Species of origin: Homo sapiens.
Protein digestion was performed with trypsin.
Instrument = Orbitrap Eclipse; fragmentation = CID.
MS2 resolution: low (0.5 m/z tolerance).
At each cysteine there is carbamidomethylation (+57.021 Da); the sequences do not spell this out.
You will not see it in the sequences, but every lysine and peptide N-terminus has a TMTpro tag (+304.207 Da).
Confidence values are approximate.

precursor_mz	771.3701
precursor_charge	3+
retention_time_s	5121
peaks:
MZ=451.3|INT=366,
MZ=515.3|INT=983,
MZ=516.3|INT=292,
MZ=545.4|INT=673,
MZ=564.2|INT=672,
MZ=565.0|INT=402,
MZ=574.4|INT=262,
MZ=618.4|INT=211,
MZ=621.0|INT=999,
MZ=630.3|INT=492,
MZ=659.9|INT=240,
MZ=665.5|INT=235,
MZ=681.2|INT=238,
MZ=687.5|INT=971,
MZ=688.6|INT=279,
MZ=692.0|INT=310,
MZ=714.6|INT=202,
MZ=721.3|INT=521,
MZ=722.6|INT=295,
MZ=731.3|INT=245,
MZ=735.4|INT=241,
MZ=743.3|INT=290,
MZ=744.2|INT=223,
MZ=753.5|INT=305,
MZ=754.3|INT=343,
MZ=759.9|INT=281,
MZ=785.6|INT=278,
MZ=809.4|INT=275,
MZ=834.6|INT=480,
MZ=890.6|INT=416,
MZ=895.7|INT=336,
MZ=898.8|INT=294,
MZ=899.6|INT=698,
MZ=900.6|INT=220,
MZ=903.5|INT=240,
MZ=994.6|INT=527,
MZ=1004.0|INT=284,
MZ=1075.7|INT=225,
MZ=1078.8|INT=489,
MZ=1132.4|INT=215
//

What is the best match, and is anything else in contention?
GLVIFCWGDDTNDPENR (very strong, 99%)

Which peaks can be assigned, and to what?
y4	515.3
y5	630.3
y10	1132.4
y11^2	659.9
b3	574.4
b4	687.5
b5	834.6
b6	994.6
b13^2	899.6
b13-H2O^2	890.6
y4 M+1	516.3
b4 M+1	688.6

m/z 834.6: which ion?
At m/z 834.6 the ion is b5, which denotes the first 5 residues (GLVIF), charge 1+.

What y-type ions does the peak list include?
y4, y5, y10 and y11.